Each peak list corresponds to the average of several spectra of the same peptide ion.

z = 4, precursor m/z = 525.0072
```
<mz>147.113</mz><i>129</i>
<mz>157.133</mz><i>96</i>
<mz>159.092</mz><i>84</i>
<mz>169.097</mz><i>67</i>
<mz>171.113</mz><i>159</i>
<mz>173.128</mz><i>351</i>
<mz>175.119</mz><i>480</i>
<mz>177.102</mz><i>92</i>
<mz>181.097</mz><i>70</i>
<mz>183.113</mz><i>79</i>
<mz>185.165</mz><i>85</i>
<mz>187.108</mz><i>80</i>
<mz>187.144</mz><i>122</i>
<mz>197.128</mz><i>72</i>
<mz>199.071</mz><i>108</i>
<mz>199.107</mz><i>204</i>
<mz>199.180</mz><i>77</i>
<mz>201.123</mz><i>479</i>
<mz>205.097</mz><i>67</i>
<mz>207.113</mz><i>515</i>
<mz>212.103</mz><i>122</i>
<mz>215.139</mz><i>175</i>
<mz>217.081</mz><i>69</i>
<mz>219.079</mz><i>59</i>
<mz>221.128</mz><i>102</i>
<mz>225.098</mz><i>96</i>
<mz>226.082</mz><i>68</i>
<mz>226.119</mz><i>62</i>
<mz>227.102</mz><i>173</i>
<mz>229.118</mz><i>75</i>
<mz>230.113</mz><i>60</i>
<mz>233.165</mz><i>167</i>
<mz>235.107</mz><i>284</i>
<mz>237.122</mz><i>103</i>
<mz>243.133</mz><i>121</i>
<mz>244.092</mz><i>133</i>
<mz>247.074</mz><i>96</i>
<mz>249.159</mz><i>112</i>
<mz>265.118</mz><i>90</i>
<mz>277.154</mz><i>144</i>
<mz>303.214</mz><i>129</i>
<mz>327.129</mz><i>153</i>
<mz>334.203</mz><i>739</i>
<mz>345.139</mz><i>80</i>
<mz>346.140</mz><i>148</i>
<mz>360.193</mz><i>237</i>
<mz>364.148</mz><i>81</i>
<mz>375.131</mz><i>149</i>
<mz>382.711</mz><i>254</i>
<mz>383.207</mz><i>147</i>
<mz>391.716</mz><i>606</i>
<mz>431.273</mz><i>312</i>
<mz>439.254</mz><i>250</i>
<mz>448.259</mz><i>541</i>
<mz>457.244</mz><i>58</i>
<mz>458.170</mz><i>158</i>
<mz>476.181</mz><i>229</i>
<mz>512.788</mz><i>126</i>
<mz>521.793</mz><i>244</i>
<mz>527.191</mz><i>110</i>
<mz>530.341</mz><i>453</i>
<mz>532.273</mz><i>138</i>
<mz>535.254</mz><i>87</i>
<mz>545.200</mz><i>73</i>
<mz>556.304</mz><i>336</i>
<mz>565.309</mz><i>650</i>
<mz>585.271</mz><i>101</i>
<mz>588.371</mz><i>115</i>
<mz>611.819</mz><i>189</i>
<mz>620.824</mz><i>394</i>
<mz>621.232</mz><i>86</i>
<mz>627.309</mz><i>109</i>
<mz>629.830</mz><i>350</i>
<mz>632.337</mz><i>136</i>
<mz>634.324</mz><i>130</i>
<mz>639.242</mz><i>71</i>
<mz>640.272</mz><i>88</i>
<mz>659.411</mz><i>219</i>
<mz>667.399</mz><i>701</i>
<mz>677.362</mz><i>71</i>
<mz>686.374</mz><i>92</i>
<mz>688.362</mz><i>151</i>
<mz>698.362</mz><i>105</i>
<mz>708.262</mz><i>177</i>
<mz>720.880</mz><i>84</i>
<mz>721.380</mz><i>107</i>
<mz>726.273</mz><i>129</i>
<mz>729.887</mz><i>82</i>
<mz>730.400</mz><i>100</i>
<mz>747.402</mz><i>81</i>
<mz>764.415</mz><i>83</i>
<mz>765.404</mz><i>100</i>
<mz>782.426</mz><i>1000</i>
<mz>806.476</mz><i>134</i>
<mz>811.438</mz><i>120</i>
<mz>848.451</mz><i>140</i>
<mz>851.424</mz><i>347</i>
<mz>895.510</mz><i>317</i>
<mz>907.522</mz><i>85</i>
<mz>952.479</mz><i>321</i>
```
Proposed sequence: MDQTYSLESFLN[Deamidated]HVQKR (prob. 99%)
PTMs: deamidation on N12
Monoisotopic mass: 2095.9997 Da
Backbone bonds with an ion: 15 of 16
Taxon: Escherichia coli
Peak identities:
| m/z | ion |
|---|---|
| 175.119 | y1 |
| 303.214 | y2 |
| 431.273 | y3 |
| 530.341 | y4 |
| 667.399 | y5 |
| 334.203 | y5^2 |
| 782.426 | y6 |
| 391.716 | y6^2 |
| 895.510 | y7 |
| 448.259 | y7^2 |
| 521.793 | y8^2 |
| 565.309 | y9^2 |
| 629.830 | y10^2 |
| 686.374 | y11^2 |
| 729.887 | y12^2 |
| 247.074 | b2 |
| 375.131 | b3 |
| 476.181 | b4 |
| 639.242 | b5 |
| 726.273 | b6 |
| 765.404 | y6-NH3 |
| 383.207 | y6-NH3^2 |
| 556.304 | y9-H2O^2 |
| 620.824 | y10-H2O^2 |
| 677.362 | y11-H2O^2 |
| 720.880 | y12-H2O^2 |
| 721.380 | y12-NH3^2 |
| 458.170 | b4-H2O |
| 621.232 | b5-H2O |
| 708.262 | b6-H2O |
| 219.079 | a2 |
| 173.128 | SL-CO internal |
| 183.113 | SL-H2O internal |
| 199.071 | ES-H2O internal |
| 201.123 | SL internal |
| 207.113 | SF-CO internal |
| 212.103 | QT-H2O internal |
| 215.139 | LE-CO internal |
| 217.081 | ES internal |
| 229.118 | LN[Deamidated] internal |
| 230.113 | QT internal |
| 235.107 | SF internal |
| 237.122 | TY-CO internal |
| 243.133 | LE internal |
| 244.092 | DQ internal |
| 265.118 | TY internal |
| 327.129 | DQT-H2O internal |
| 345.139 | DQT internal |
| 346.140 | ESF-H2O internal |
| 364.148 | ESF internal |
| 730.400 | y12^2 13C |

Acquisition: The sample derives from Escherichia coli. Fragmentation used: HCD.